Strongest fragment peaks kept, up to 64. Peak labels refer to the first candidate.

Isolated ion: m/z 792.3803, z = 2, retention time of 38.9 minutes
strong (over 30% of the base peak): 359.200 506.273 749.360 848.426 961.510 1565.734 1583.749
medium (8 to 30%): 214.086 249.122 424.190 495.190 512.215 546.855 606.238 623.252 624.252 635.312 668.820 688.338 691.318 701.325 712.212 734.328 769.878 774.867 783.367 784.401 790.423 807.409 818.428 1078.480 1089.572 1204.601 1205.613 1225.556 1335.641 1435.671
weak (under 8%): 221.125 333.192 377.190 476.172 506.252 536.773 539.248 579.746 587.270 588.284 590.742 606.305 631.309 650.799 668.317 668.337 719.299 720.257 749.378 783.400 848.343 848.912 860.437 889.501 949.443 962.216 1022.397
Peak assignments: 848.426: y7; 1583.749: p; 749.360: y6; 506.273: y4; 961.510: y8; 359.200: y3; 783.367: p-H2O^2; 635.312: y5; 495.190: b4; 1225.556: b10; 249.122: b2; 1089.572: y9; 1335.641: y11; 623.252: b5; 1078.480: b9; 1204.601: y10; 668.820: y11^2 13C; 221.125: a2; 949.443: b8; 719.299: b6-NH3; 668.317: y11^2; 536.773: y9-NH3^2
Match: FTMDQLVNEFPSR
Confidence: high
Mods: none
Elemental formula: C70H106N18O22S
Share of listed intensity explained: 56%
Bond coverage: 9 of 12
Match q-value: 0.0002
Precursor neutral mass: 1582.746 Da
Order taken from the database: F1-T2, P11-R13

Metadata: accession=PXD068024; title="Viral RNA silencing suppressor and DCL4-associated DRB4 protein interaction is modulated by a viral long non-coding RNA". Taxonomy: Nicotiana benthamiana. Recorded for this sample: material: leaf; treatment: TurboID-EYFP-p14 (bait); extract: streptavidin enrichment of biotinylated proteins; dose: 200 µM biotin; time: 40 h post-infiltration plus 6 h biotin; method: timsTOF Pro 2, DDA. Digestion of the proteins employed trypsin.